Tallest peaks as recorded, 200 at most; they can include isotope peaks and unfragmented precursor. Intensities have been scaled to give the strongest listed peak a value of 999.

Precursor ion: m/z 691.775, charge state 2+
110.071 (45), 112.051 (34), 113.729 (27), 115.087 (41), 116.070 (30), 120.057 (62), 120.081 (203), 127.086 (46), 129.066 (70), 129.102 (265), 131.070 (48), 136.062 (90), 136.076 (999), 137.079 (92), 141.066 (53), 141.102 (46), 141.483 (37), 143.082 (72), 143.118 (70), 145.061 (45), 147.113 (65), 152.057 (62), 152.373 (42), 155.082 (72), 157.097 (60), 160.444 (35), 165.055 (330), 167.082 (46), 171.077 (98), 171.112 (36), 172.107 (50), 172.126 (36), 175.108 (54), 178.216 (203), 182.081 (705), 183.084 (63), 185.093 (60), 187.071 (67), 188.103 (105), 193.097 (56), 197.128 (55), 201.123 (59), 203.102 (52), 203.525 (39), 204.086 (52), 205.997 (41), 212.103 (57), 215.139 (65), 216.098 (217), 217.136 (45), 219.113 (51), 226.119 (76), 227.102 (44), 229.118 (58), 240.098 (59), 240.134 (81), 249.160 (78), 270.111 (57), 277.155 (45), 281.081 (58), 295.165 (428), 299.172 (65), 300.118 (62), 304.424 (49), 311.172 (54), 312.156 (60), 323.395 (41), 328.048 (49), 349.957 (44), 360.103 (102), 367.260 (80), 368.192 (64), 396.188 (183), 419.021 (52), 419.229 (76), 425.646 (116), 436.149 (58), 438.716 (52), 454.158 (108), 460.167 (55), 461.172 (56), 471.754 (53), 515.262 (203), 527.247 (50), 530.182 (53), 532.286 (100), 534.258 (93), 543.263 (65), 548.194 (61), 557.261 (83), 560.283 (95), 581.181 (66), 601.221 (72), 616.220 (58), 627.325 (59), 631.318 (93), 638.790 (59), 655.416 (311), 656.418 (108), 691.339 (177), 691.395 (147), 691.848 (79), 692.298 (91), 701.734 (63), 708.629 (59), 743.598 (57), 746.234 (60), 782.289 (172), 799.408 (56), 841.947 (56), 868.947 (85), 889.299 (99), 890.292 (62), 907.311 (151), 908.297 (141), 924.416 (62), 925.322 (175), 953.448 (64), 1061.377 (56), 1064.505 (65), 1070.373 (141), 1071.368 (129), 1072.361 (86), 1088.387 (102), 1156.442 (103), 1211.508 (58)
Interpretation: NTEDSSM(ox)SGYLY (0.90)
Calculated monoisotopic mass: 1381.5344 Da
Share of listed intensity explained: 30%
Cleavages seen: 5 of 11
Protein's organism: Homo sapiens
Neutral mass: 1381.535 Da
Residues whose order the peaks leave open: N1-T2, E3-D4, S5-G9
What each peak is: 182.081 is y1 +Y; 295.165 is y2 +L; 216.098 is b2 +NT; 460.167 is b4 +ED; 925.322 is b9; 1088.387 is b10 +Y; 277.155 is y2-H2O; 616.220 is b6-H2O; 907.311 is b9-H2O; 908.297 is b9-NH3; 1070.373 is b10-H2O; 188.103 is a2; 136.076 is imm Y; 137.079 is imm Y+i; 183.084 is y1+i; 1071.368 is b10-H2O+i

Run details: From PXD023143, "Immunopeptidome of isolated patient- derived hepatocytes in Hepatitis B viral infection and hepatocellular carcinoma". The sample comes from Homo sapiens. Recorded for this sample: extract: HLA-I bound peptides (immunoprecipitation). Which protease was used? None; the peptides were measured undigested. Spectra were recorded on Orbitrap Fusion Lumos using HCD fragmentation.